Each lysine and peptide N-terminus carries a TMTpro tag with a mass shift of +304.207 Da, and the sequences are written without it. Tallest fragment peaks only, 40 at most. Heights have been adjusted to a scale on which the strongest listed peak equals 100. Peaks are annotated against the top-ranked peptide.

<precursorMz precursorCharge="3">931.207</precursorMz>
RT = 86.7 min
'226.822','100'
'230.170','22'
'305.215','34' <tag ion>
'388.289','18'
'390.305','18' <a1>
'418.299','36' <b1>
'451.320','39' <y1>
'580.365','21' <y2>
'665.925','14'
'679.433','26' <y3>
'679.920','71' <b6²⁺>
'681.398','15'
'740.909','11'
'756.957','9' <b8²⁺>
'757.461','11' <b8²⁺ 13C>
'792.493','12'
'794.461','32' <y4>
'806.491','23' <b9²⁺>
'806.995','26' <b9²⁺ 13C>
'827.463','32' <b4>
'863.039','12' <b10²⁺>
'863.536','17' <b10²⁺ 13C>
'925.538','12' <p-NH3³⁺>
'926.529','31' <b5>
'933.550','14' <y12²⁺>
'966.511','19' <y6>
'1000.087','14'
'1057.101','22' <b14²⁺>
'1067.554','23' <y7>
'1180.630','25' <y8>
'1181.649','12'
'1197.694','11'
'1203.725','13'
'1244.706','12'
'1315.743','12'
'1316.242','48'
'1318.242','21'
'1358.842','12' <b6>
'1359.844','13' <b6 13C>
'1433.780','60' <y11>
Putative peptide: IFDFVKPGVITGDDVQ[Deamidated]K (very high)
Molecular formula: C111[13C]21H210N22[15N]6O36
Calculated monoisotopic mass: 2790.5989 Da
Explained intensity: 66%
Backbone bonds with an ion: 12 of 16

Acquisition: Proteolysis was carried out with trypsin. The instrument was Orbitrap Fusion Lumos.